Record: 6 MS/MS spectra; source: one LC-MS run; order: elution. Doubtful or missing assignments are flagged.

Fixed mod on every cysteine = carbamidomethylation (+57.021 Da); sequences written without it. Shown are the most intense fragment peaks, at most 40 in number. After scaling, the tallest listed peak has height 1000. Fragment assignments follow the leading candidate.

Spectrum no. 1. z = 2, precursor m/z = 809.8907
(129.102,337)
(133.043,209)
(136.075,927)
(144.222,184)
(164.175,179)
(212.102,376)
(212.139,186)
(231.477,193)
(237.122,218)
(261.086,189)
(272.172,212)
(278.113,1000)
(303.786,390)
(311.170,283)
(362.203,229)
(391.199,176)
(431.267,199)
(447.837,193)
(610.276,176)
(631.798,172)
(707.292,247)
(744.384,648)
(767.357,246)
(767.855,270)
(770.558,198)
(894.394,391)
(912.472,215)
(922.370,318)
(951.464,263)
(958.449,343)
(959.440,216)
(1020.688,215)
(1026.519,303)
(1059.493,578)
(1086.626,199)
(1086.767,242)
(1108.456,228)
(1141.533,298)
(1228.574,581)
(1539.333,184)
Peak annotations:
362.203	y3
744.384	y7
912.472	y9
1026.519	y11
1141.533	y12
1228.574	y13
278.113	b2
391.199	b3
707.292	b7
129.102	y1-H2O
261.086	b2-NH3
212.102	int(GGP)
136.075	immonium Y
Likeliest peptide: YNISN[+0.9840]GGPAPEGVTNK (0.90)
Modified residues: deamidation on N5
Explained intensity: 45%
Backbone bonds with an ion: 7 of 15
Residues whose order the peaks leave open: Y1-N2, P8-A9, P10-V13, T14-K16

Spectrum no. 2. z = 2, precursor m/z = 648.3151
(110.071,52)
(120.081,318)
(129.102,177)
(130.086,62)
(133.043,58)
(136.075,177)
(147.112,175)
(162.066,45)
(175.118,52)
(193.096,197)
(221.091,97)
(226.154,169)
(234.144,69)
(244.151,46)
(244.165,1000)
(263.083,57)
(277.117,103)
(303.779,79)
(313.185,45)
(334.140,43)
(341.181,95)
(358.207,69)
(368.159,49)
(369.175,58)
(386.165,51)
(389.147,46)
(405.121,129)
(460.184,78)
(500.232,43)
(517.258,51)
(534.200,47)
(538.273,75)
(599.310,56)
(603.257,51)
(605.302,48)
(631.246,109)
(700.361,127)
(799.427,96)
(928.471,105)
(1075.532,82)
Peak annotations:
147.112	y1
234.144	y2
599.310	y5
700.361	y6
799.427	y7
928.471	y8
1075.532	y9
538.273	y9 2+
221.091	b2
368.159	b3
129.102	y1-H2O
130.086	y1-NH3
193.096	a2
110.071	immonium H
120.081	immonium F
136.075	immonium Y
Likeliest peptide: GYFEVTHDISK (0.99)
Modified residues: none
Explained intensity: 43%
Backbone bonds with an ion: 7 of 10
Residues whose order the peaks leave open: G1-Y2, H7-I9

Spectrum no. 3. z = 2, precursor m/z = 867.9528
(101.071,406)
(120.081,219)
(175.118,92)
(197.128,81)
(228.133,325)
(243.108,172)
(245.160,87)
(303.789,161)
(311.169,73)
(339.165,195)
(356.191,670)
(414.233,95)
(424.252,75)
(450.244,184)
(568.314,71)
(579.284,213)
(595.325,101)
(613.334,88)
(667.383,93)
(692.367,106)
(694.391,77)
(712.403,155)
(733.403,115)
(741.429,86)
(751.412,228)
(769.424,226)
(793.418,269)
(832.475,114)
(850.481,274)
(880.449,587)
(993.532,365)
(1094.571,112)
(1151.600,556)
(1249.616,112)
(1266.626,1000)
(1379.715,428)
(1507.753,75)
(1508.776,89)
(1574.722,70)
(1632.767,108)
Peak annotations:
175.118	y1
450.244	y3
579.284	y4
692.367	y5
793.418	y6
880.449	y7
993.532	y8
1094.571	y9
1151.600	y10
1266.626	y11
1379.715	y12
228.133	b2
356.191	b3
339.165	b3-NH3
243.108	int(NQ)
101.071	immonium Q
120.081	immonium F
Likeliest peptide: LNQIDGTLSTIEFQR (0.99)
Modified residues: none
Explained intensity: 69%
Backbone bonds with an ion: 12 of 14
Residues whose order the peaks leave open: L1-N2, F13-Q14

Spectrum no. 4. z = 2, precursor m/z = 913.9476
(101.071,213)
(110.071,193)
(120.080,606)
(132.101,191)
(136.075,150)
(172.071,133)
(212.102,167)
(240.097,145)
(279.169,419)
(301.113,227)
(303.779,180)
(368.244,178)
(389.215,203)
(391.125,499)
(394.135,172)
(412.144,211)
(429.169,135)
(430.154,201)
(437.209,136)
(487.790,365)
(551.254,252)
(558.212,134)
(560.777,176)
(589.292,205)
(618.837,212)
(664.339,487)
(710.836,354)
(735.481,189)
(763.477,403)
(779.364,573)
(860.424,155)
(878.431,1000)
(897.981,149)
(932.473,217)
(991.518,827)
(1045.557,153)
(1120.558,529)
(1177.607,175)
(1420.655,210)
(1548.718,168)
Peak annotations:
132.101	y1
279.169	y2
437.209	b4
551.254	b5
664.339	b6
779.364	b7
878.431	b8
991.518	b9
1120.558	b10
560.777	b10 2+
589.292	b11 2+
1420.655	b13
710.836	b13 2+
1548.718	b14
389.215	y3-H2O
860.424	b8-H2O
172.071	int(GN)
301.113	int(EGN)
429.169	int(GNEQ)
430.154	int(EGNE)
101.071	immonium Q
110.071	immonium H
120.080	immonium F
Likeliest peptide: LGEHNIDVLEGNEQFI (0.99)
Modified residues: none
Explained intensity: 67%
Backbone bonds with an ion: 11 of 15
Residues whose order the peaks leave open: L1-H4, N12-E13

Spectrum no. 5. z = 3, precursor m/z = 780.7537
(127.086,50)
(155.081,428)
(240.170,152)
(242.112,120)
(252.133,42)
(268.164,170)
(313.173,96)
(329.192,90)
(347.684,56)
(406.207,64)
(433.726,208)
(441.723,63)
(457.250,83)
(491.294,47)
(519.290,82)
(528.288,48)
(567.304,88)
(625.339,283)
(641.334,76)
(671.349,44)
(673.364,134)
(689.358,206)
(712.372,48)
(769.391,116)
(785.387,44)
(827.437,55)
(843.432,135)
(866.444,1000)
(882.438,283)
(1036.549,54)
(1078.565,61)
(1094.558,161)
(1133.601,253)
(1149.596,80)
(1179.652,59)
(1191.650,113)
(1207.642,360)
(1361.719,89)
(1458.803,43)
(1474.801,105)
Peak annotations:
329.192	y3
457.250	y5
528.288	y6
625.339	y7
313.173	y7 2+
712.372	y8
769.391	y9
866.444	y10
433.726	y10 2+
1036.549	y12
1133.601	y13
567.304	y13 2+
155.081	b2
252.133	b3
406.207	b5
689.358	b8
843.432	b10
1094.558	b13
1207.642	b14
1361.719	b16
1474.801	b17
347.684	y8-H2O 2+
671.349	b8-H2O
127.086	a2
1179.652	a14
242.112	int(PGS)
268.164	int(GLP)
519.290	int(PGPPGL)
Likeliest peptide: GPPGPP[+15.9949]GLPGPPGLPGLPGSPAGAPGR (0.60); other (0.40)

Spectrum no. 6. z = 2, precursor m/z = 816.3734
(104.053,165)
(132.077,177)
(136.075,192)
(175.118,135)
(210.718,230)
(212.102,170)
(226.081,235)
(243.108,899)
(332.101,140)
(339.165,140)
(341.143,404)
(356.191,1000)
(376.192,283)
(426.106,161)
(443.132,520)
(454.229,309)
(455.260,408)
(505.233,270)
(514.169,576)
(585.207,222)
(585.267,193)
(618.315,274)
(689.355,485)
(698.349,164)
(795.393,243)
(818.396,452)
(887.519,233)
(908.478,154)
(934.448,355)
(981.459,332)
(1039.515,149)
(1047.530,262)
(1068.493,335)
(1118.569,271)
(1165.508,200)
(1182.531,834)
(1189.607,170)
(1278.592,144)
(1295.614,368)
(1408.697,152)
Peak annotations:
934.448	y8
1047.530	y9
1118.569	y10
1189.607	y11
332.101	b3
443.132	b4
514.169	b5
585.207	b6
426.106	b4-NH3
104.053	immonium M
Likeliest peptide: CGNQ[-17.0265]AAIMELDDALK (0.40); other (0.60)

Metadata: organism=Actinia fragacea. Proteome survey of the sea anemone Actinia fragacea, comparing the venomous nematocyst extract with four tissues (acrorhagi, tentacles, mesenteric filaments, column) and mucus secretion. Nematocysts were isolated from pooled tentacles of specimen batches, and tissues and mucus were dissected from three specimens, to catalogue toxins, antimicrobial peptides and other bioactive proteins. Conditions of this sample: extract: SDT buffer protein extract, trypsin digest. Proteolysis: trypsin. Recorded with HCD fragmentation (instrument: Q Exactive HF).